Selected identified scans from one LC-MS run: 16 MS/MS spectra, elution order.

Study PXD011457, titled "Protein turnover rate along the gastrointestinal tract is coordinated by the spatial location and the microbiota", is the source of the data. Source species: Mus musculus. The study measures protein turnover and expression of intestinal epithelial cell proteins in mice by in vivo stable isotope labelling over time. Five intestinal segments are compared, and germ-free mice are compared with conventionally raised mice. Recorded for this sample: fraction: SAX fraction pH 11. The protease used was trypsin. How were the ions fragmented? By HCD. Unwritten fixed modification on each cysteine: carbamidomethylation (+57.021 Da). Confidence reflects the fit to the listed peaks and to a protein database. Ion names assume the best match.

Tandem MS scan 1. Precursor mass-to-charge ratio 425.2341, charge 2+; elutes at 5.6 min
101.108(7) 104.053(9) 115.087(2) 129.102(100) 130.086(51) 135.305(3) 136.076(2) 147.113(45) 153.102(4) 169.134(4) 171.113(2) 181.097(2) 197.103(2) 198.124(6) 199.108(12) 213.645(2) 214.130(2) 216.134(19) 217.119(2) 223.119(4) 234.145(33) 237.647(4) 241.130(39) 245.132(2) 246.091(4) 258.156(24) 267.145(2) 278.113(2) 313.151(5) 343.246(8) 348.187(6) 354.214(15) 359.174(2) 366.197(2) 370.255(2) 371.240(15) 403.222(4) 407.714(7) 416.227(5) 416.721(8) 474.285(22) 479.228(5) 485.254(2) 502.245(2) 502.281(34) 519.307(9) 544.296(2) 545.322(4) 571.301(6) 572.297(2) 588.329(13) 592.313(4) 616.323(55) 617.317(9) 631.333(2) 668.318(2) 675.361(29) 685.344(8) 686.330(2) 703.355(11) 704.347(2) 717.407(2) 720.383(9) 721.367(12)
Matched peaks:
147.11  y1 +K
234.15  y2 +S
348.19  y3 +N
479.23  y4 +M
592.31  y5 +L
258.16  b2 +TR
371.24  b3 +L
502.28  b4 +M
616.32  b5 +N
703.36  b6 +S
129.10  y1-H2O
130.09  y1-NH3
216.13  y2-H2O
217.12  y2-NH3
366.20  y6-NH3 2+
241.13  b2-NH3
354.21  b3-NH3
485.25  b4-NH3
685.34  b6-H2O
686.33  b6-NH3
343.25  a3
474.29  a4
588.33  a5
675.36  a6
416.23  parent-H2O 2+
416.72  parent-NH3 2+
245.13  int LM
246.09  int MN
359.17  int LMN
101.11  imm K
104.05  imm M
Hits:
1. TRLMNSK [99%]
Matched intensity: 81%
Taxon: Mus musculus
Measured neutral mass: 848.454 Da

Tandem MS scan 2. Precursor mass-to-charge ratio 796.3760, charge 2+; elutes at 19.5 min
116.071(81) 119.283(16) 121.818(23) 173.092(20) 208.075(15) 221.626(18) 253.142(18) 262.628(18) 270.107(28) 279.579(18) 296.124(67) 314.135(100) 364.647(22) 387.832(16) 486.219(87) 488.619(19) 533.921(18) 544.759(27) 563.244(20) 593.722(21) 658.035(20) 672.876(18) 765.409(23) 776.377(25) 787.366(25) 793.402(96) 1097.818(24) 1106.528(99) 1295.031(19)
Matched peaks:
116.07  y1 +P
173.09  y2 +G
486.22  y5 +PTD
793.40  b7
1106.53  b10 +PTD
270.11  y3-H2O
776.38  b7-NH3
544.76  b10-H2O 2+
765.41  a7
787.37  parent-H2O 2+
296.12  int PTD-H2O
314.14  int PTD
Hits:
1. QQRHTAAPTDPTDGP [90%]
Matched intensity: 68%
Taxon: Mus musculus
Measured neutral mass: 1590.737 Da

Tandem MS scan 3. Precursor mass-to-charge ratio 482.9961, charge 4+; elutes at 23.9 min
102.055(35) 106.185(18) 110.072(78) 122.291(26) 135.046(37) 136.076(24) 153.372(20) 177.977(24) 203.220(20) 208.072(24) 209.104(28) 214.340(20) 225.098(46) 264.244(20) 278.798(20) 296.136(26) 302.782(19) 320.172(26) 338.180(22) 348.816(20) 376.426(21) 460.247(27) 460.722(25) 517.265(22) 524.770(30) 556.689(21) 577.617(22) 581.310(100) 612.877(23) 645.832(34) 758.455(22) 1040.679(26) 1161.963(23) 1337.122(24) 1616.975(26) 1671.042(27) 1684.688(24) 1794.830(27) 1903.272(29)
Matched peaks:
460.25  y7 2+
524.77  y8 2+ +E
581.31  y9 2+ +L
645.83  y10 2+ +E
338.18  b3 +ISH
320.17  b3-H2O
296.14  int SHA
102.06  imm E
110.07  imm H
Hits:
1. ISHATEELETCRQRAK [90%]
Matched intensity: 34%
Taxon: Mus musculus
Measured neutral mass: 1927.955 Da

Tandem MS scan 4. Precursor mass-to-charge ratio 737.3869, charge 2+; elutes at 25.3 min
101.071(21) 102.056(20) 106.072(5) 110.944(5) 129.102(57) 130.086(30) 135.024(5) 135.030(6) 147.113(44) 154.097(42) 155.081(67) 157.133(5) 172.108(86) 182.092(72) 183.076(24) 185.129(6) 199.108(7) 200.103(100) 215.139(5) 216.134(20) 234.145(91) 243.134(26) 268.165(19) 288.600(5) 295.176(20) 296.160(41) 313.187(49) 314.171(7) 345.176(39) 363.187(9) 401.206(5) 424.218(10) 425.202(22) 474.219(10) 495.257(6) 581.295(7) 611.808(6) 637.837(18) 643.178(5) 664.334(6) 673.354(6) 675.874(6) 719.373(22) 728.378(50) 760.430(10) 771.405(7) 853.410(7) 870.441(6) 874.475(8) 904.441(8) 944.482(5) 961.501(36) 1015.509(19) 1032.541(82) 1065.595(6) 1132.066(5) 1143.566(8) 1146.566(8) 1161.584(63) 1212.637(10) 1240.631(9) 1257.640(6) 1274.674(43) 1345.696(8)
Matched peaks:
147.11  y1 +K
234.15  y2 +S
363.19  y3 +E
760.43  y6 +RIQ
874.48  y7 +N
961.50  y8 +S
1032.54  y9 +A
1161.58  y10 +E
581.30  y10 2+
1274.67  y11 +L
637.84  y11 2+
1345.70  y12 +A
673.35  y12 2+
200.10  b2 +QA
313.19  b3 +L
870.44  b8
1240.63  b11 +IQE
664.33  b12 2+ +S
129.10  y1-H2O
130.09  y1-NH3
216.13  y2-H2O
345.18  y3-H2O
474.22  y4-NH3
944.48  y8-NH3
1015.51  y9-NH3
1143.57  y10-H2O
1257.64  y11-NH3
182.09  b2-H2O
183.08  b2-NH3
295.18  b3-H2O
296.16  b3-NH3
424.22  b4-H2O
425.20  b4-NH3
495.26  b5-H2O
853.41  b8-NH3
611.81  b11-H2O 2+
101.07  a1
172.11  a2
1212.64  a11
728.38  parent-H2O 2+
157.13  int AL-CO
185.13  int AL
215.14  int LE-CO
243.13  int LE
314.17  int ALE
102.06  imm E
Hits:
1. QALEASNRIQESK [99%]
Matched intensity: 84%
Taxon: Mus musculus
Measured neutral mass: 1472.759 Da

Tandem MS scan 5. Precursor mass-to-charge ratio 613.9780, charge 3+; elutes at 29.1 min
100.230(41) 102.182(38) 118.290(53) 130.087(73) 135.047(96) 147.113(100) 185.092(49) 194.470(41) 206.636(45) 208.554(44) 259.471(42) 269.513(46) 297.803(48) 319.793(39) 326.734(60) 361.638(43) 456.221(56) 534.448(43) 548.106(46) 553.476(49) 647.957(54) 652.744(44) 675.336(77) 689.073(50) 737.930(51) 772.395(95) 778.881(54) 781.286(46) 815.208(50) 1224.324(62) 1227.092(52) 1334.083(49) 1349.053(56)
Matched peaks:
147.11  y1 +K
675.34  y5
772.40  y6 +P
778.88  y13 2+
185.09  b2 +SP
130.09  y1-NH3
456.22  int PRSD
Hits:
1. SPVPRSDISEPDREQK [90%]
Matched intensity: 28%
Taxon: Mus musculus
Measured neutral mass: 1838.912 Da

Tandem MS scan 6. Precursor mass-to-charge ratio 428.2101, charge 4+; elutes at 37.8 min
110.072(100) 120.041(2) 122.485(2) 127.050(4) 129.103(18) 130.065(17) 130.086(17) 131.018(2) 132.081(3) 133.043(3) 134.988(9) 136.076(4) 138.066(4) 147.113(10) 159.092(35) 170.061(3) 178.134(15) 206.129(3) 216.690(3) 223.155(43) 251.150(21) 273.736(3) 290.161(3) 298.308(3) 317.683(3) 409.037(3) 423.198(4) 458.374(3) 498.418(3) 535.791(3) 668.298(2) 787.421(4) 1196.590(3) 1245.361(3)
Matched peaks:
147.11  y1 +K
535.79  y8 2+
251.15  b2 +HI
423.20  b4 +GD
129.10  y1-H2O
130.09  y1-NH3
290.16  b3-H2O
223.16  a2
110.07  imm H
133.04  imm C(cam)
159.09  imm W
Hits:
1. HIGDGCHLTRETWK [90%]
Matched intensity: 72%
Taxon: Mus musculus
Measured neutral mass: 1708.811 Da

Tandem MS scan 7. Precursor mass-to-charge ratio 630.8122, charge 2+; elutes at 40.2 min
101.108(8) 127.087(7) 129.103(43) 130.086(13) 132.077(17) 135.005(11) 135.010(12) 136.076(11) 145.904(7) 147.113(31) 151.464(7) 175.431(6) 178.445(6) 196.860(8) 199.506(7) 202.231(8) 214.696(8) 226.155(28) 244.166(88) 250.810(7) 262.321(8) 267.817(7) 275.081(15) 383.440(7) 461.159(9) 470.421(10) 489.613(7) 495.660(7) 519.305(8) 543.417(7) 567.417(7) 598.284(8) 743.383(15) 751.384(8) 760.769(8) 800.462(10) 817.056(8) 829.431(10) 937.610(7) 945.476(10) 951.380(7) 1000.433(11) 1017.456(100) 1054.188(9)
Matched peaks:
147.11  y1 +K
244.17  y2 +P
800.46  y7
275.08  b2 +NC
461.16  b3 +W
1017.46  b8
129.10  y1-H2O
130.09  y1-NH3
226.16  y2-H2O
1000.43  b8-NH3
101.11  imm K
Hits:
1. NCWLARTDPK [90%]
Matched intensity: 56%
Taxon: Mus musculus
Measured neutral mass: 1259.610 Da

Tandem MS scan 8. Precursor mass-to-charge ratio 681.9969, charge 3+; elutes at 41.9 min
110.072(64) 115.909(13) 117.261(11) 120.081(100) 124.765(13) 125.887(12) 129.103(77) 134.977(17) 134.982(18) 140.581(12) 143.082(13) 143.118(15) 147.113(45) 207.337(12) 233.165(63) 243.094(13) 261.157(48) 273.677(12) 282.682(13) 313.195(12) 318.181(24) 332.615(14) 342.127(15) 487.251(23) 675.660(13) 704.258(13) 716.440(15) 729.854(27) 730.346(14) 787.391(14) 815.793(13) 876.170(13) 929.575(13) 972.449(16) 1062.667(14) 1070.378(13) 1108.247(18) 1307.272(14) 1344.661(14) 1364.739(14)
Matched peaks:
147.11  y1 +K
487.25  y4 +PEN
729.85  y12 2+
261.16  b2 +FL
318.18  b3 +G
129.10  y1-H2O
233.17  a2
110.07  imm H
120.08  imm F
Hits:
1. FLGMHPCERSDKVPENK [90%]
Matched intensity: 53%
Taxon: Mus musculus
Measured neutral mass: 2042.969 Da

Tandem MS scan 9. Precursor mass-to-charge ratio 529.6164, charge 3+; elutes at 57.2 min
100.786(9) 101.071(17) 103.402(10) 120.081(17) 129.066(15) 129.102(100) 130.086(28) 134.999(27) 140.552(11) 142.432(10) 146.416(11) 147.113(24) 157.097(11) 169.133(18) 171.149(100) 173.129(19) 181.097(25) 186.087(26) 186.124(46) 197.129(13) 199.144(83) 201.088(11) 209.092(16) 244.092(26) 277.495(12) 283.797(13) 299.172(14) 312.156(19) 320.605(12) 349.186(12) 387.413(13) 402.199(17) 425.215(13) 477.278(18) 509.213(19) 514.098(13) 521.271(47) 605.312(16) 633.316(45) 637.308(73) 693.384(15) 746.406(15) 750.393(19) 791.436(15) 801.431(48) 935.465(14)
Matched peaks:
147.11  y1 +K
477.28  y4 +SSR
637.31  y5 +C
750.39  y6 +I
935.47  y8 +GQ
129.10  y1-H2O
130.09  y1-NH3
209.09  b2-NH3
521.27  b5-H2O
101.07  a1
299.17  int IGQ
Hits:
1. QPIAEIGQICSSRK [90%]
Matched intensity: 32%
Taxon: Mus musculus
Measured neutral mass: 1585.827 Da

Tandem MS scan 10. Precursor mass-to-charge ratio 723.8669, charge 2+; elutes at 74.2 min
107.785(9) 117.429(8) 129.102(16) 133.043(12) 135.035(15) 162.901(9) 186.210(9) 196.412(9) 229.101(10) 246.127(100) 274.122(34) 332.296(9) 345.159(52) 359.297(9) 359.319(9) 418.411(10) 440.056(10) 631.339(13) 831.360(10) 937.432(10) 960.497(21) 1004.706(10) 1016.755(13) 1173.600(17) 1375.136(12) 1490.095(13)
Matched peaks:
631.34  y7
960.50  y10 +SLE
1173.60  y13 +AAA
274.12  b2 +CL
345.16  b3 +A
129.10  y1-H2O
133.04  a1
246.13  a2
Hits:
1. CLAAASLEAEGGGLK [90%]
Matched intensity: 59%
Taxon: Mus musculus
Measured neutral mass: 1445.719 Da

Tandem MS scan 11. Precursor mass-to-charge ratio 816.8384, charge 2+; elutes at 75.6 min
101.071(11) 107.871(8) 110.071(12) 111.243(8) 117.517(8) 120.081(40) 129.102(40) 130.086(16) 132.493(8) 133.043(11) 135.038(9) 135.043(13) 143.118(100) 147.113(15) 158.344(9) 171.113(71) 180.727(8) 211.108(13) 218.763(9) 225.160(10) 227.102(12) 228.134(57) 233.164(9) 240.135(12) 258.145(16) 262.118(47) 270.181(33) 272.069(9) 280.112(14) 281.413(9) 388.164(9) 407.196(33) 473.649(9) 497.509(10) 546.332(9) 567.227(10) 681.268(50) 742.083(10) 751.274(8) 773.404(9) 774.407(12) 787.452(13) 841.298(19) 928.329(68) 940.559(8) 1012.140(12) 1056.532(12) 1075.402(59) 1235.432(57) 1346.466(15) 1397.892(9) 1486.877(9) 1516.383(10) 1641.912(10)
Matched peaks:
147.11  y1 +K
407.20  y3 +ME
567.23  y4 +C
681.27  y6 +GG
841.30  y7 +C
928.33  y8 +S
1075.40  y9 +F
1235.43  y10 +C
171.11  b2 +GI
270.18  b3 +V
129.10  y1-H2O
130.09  y1-NH3
258.15  y2-H2O
1346.47  y11-NH3
143.12  a2
228.13  int VQ
388.16  int VQC
101.07  imm Q
120.08  imm F
133.04  imm C(cam)
Hits:
1. GIVQCFSCGGCMEK [99%]
Matched intensity: 66%
Taxon: Mus musculus
Measured neutral mass: 1631.662 Da

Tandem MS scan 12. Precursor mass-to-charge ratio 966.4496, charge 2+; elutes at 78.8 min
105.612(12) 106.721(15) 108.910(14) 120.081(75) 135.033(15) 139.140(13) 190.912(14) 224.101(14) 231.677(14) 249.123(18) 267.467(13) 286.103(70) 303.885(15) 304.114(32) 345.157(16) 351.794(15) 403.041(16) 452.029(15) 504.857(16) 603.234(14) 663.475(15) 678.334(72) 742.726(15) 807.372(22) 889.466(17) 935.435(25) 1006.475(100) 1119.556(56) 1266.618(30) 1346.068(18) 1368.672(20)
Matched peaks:
678.33  y6
807.37  y7 +E
935.44  y8 +Q
1006.48  y9 +A
1119.56  y10 +L
1266.62  y11 +F
304.11  b3 +TSD
286.10  b3-H2O
249.12  int TF
120.08  imm F
Hits:
1. TSDFNTFLAQEGCTRGK [90%]
Matched intensity: 61%
Taxon: Mus musculus
Measured neutral mass: 1930.885 Da

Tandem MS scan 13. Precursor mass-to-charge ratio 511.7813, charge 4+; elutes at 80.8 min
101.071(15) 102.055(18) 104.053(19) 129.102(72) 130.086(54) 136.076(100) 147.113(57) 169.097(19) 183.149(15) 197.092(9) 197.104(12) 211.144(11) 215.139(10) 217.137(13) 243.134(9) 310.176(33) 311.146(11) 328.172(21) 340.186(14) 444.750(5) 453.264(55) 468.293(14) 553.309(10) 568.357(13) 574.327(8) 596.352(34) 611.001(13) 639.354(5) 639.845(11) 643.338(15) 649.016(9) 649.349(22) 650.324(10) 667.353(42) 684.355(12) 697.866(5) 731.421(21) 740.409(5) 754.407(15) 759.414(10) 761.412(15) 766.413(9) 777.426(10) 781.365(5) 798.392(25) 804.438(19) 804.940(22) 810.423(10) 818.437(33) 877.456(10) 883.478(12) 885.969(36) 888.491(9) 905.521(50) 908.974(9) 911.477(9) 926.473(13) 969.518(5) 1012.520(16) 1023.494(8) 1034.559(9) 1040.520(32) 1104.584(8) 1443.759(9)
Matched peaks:
147.11  y1 +K
310.18  y2 +Y
905.52  y7
453.26  y7 2+
1034.56  y8 +E
574.33  y9 2+ +I
639.85  y10 2+ +M
611.00  y15 3+
649.02  y16 3+ +N
766.41  b7
129.10  y1-H2O
130.09  y1-NH3
888.49  y7-NH3
444.75  y7-NH3 2+
197.09  b2-NH3
328.17  int NGR
340.19  int PLE
468.29  int PRTL
596.35  int PRTLQ
759.41  int PRTLQY
101.07  imm Q
102.06  imm E
104.05  imm M
136.08  imm Y
Hits:
1. VNGRPLEMIEPRTLQYK [99%]
Matched intensity: 53%
Taxon: Mus musculus
Measured neutral mass: 2043.096 Da

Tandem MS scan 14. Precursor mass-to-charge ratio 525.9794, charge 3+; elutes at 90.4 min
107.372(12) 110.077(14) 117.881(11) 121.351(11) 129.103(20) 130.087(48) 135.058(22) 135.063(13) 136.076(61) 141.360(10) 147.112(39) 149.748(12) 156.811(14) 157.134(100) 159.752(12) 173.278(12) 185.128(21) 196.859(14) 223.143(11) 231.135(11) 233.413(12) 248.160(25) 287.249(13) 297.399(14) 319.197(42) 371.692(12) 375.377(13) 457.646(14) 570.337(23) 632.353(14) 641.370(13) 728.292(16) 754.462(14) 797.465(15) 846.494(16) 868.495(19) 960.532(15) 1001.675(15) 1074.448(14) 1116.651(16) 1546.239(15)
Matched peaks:
147.11  y1 +K
248.16  y2 +T
319.20  y3 +A
185.13  b2 +LA
570.34  b5 +QTR
641.37  b6 +A
754.46  b7 +I
129.10  y1-H2O
130.09  y1-NH3
231.14  y2-NH3
157.13  a2
136.08  imm Y
Hits:
1. LAQTRAILNYIATK [99%]
Matched intensity: 51%
Measured neutral mass: 1574.916 Da

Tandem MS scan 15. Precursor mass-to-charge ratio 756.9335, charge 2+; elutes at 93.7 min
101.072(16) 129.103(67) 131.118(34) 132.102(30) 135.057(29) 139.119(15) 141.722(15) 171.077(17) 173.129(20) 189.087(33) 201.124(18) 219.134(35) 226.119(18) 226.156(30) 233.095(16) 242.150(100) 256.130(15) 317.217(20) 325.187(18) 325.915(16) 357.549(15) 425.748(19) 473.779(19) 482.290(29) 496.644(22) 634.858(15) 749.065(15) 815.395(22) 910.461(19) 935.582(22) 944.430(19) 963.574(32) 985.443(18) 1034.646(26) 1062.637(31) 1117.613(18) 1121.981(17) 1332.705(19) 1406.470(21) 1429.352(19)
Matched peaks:
132.10  y1 +L
219.13  y2 +S
242.15  b2 +IQ
963.57  b8
482.29  b8 2+
1062.64  b9 +V
201.12  y2-H2O
473.78  b8-NH3 2+
935.58  a8
1034.65  a9
325.19  int PQV
101.07  imm Q
Hits:
1. IQIQRPQVVMTSL [90%]
Matched intensity: 38%
Taxon: Mus musculus
Measured neutral mass: 1511.852 Da

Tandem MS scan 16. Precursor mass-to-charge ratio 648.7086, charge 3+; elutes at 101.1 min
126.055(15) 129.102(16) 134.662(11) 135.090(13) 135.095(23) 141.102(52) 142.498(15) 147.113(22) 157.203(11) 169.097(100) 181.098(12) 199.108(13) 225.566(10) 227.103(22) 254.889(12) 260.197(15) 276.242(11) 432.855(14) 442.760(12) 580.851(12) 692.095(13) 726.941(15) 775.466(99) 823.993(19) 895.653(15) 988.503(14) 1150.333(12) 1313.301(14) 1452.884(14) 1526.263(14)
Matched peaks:
147.11  y1 +K
260.20  y2 +L
1452.88  y13
726.94  y13 2+
775.47  y14 2+ +P
823.99  y15 2+ +P
169.10  b2 +AP
129.10  y1-H2O
141.10  a2
199.11  int PE-CO
227.10  int PE
Hits:
1. APEPPPALIVRNAVQMLK [90%]
Matched intensity: 61%
Taxon: Mus musculus
Measured neutral mass: 1943.104 Da